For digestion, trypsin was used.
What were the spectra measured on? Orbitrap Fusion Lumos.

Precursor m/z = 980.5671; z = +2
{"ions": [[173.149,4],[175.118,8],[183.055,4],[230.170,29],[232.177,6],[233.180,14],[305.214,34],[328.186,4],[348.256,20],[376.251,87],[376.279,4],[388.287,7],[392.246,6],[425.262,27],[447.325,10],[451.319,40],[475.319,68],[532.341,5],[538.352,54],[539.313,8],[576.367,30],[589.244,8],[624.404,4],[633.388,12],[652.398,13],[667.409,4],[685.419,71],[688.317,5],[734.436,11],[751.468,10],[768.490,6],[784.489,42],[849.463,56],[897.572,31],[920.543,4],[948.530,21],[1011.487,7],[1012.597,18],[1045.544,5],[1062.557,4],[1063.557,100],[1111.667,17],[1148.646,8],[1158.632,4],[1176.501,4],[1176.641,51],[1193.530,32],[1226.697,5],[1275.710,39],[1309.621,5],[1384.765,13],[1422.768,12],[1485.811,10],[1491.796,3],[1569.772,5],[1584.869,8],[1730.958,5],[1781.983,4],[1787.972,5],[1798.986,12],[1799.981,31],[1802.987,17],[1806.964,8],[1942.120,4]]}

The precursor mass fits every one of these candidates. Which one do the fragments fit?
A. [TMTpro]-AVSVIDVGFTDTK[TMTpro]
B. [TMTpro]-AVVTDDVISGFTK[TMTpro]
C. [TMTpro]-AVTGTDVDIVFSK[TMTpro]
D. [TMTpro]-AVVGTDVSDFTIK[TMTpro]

It is C, [TMTpro]-AVTGTDVDIVFSK[TMTpro].

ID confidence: 0.99
Explained peaks:
- 305.214: intact tag
- 328.186: internal VDI
- 348.256: a1
- 376.251: b1
- 447.325: a2
- 451.319: y1
- 475.319: b2
- 538.352: y2
- 576.367: b3
- 633.388: b4
- 667.409: y3-H2O
- 685.419: y3
- 734.436: b5
- 784.489: y4
- 849.463: b6
- 897.572: y5
- 948.530: b7
- 1012.597: y6
- 1045.544: b8-H2O
- 1063.557: b8
- 1111.667: y7
- 1148.646: a9
- 1158.632: b9-H2O
- 1176.641: b9
- 1226.697: y8
- 1275.710: b10
- 1384.765: y10
- 1422.768: b11
- 1485.811: y11
- 1491.796: b12-H2O
- 1584.869: y12